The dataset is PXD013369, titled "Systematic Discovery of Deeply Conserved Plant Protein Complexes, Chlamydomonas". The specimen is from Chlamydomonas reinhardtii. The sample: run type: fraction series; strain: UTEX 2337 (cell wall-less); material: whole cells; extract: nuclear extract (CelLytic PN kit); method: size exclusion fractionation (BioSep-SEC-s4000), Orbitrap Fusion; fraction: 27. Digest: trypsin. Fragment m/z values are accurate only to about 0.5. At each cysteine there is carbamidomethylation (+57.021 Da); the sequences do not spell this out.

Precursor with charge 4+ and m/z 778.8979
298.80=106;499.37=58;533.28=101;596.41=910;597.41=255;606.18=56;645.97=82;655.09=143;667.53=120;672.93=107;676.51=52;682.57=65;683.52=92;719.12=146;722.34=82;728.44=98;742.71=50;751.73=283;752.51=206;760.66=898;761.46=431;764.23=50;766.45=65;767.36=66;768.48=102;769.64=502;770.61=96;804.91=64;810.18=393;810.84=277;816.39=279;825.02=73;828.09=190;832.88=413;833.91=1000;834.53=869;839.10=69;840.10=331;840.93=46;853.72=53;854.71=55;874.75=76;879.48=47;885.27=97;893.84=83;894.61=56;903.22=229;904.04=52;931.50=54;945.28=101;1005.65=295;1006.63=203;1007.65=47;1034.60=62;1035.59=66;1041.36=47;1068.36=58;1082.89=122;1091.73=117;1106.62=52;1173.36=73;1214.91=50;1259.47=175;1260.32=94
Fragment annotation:
y5	499.37
y6	596.41
y6(2+)	298.80
y7	667.53
y8	768.48
y9	931.50
y12(2+)	676.51
y15(2+)	839.10
y16(2+)	874.75
y17(2+)	903.22
b11	1035.59
b13(2+)	655.09
b14(2+)	683.52
b15(2+)	719.12
b20(2+)	1041.36
b21(2+)	1091.73
b23(3+)	816.39
b24(2+)	1259.47
b24(3+)	840.10
b16-H2O(2+)	766.45
y6 iso1	597.41
Peptide: GAN(deam)GRPPVIGDSWGALPDRYTYTAPPGLGR
Match probability: 70%
Observed mass: 3111.562 Da